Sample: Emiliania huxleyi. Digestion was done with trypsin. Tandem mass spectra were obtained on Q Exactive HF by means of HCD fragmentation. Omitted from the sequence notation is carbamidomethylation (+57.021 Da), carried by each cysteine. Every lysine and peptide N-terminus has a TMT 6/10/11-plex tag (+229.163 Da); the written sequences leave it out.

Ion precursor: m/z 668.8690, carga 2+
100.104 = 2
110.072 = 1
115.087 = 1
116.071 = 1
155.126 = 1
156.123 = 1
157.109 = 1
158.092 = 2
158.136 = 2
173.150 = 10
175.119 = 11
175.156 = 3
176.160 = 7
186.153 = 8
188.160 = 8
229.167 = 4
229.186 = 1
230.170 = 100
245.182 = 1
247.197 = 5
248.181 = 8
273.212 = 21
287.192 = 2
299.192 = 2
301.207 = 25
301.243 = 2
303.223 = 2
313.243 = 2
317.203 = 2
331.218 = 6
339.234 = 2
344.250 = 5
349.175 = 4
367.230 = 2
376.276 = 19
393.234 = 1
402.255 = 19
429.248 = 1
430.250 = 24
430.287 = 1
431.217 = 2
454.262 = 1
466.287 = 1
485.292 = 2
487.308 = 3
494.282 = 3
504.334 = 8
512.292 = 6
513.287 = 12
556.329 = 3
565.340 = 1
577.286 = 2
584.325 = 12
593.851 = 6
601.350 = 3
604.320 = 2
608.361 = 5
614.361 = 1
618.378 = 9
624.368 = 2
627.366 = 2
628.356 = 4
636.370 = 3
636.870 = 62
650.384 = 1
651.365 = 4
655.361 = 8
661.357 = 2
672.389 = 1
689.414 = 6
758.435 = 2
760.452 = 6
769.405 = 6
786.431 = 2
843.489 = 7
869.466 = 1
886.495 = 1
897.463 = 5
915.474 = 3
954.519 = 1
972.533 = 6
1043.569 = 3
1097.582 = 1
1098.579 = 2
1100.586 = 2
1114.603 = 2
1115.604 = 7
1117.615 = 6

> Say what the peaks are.
230.170 (whole tag) | 636.870 (p-CH4SO++) | 301.207 (b1+) | 430.250 (b2+) | 273.212 (a1+) | 376.276 (y1+) | 402.255 (a2+) | 584.325 (b4-CH4SO+) | 513.287 (b3-CH4SO+) | 618.378 (y3+) | 655.361 (b5-CH4SO+) | 504.334 (y2+) | 843.489 (y6-CH4SO+) | 769.405 (b6-CH4SO+) | 689.414 (y4+) | 972.533 (y7-CH4SO+) | 760.452 (y5+) | 897.463 (b7-CH4SO+) | 487.308 (y2-NH3+) | 601.350 (y3-NH3+) | 577.286 (b3+) | 672.389 (y4-NH3+)

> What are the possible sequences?
AEM[Oxidation]AANQK [very high]

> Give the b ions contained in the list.
b1, b2 and b3.

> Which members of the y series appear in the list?
y1, y2, y3, y4 and y5.

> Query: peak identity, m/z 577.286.
m/z 577.286 is assigned as b3+, that is, the first 3 residues (AEM), charge 1+.